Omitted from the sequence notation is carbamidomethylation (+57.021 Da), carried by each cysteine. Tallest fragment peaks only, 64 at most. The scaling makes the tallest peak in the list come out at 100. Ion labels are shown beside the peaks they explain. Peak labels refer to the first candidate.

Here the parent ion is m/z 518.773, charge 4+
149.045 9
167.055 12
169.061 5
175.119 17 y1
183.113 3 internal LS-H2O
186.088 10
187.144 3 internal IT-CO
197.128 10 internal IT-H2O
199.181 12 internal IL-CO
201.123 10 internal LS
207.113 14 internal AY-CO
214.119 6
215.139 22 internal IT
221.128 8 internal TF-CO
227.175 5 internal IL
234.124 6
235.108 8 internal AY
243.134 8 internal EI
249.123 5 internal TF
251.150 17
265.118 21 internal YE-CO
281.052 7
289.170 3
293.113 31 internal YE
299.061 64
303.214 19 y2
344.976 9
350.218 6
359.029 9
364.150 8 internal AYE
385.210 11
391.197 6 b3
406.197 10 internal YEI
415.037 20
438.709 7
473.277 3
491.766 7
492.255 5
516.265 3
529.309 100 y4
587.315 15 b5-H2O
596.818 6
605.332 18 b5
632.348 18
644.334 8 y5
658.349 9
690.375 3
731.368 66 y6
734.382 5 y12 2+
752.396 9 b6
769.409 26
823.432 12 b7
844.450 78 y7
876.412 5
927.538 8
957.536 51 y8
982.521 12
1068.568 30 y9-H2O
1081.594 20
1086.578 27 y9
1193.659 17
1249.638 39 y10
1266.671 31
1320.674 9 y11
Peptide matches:
* FKDITFAYEILSDPEKR (confidence 99%)
PTMs: none
Elemental formula: C96H146N22O29
Calculated monoisotopic mass: 2071.0626 Da
From protein: Uncharacterized protein (NEMVEDRAFT_v1g118966, A7SHV1)
Organism: Nematostella vectensis
Measured neutral mass: 2071.063 Da
Residues whose order the peaks leave open: F1-D3, I4-T5, P14-E15

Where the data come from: The sample derives from Nematostella vectensis. The digestion used trypsin. Acquired on Q Exactive. Fragments with a clear isotope pattern were recalculated as singly charged ions.